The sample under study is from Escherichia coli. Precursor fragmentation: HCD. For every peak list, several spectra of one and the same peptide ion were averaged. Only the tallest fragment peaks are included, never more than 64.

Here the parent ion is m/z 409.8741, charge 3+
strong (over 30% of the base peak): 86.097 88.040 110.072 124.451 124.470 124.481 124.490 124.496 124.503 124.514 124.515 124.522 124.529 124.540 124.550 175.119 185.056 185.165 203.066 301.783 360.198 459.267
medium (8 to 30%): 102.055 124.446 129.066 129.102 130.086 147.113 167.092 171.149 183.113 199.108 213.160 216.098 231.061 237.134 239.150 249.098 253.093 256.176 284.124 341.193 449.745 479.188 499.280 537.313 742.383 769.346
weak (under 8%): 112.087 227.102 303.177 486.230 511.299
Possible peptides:
- DDVRPGEVGQR, 99%
Calculated mass: 1226.6004 Da | Bonds covered: 7 of 10 | Organism: Escherichia coli | Order not fixed by the main ion series: P5-E7
Matched peaks:
ion	m/z
y3	360.20
a1	88.04
y1	175.12
a2	203.07
y4	459.27
y9^2+	499.28
b2	231.06
y7	742.38
b7	769.35
E immonium	102.06
y8^2+	449.75
internal PGE	284.12
y2	303.18
R-NH3 immonium	112.09
b4	486.23